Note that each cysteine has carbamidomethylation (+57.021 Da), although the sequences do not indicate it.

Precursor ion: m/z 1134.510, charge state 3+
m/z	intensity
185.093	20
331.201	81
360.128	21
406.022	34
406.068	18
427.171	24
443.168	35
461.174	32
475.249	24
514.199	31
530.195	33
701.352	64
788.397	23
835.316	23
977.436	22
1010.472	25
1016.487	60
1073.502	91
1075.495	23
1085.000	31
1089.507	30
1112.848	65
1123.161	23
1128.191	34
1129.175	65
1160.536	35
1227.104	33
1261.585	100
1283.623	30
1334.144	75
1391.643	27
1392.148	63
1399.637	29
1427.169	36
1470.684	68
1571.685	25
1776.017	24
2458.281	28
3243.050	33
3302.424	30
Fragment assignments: int SP = 185.093, y3 = 331.201, y5 = 475.249, y7 = 701.352, y8 = 788.397, y10 = 1016.487, y11 = 1073.502, y12 = 1160.536, y13 = 1261.585, y25 2+ = 1283.623, y26 2+ = 1334.144, y27 2+ = 1391.643, y27 2+ iso1 = 1392.148, b27 2+ = 1399.637, y28 2+ = 1427.169, y29 2+ = 1470.684
Sequence: QMTTSADTDVDTSKDKTESVTSGPMSPEGSPSK
Confidence: good
PTMs: none | Molecular formula: C136H225N37O60S2 | Cleavages seen: 14 of 32 | From protein: Beta-adducin (ADD2, P35612) | Observed mass: 3400.508 Da | Residues whose order the peaks leave open: Q1-T4, D9-V20, P24-M25, G29-S30, P31-K33

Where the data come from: The sample was taken from Homo sapiens. The experiment used HCD for fragmentation.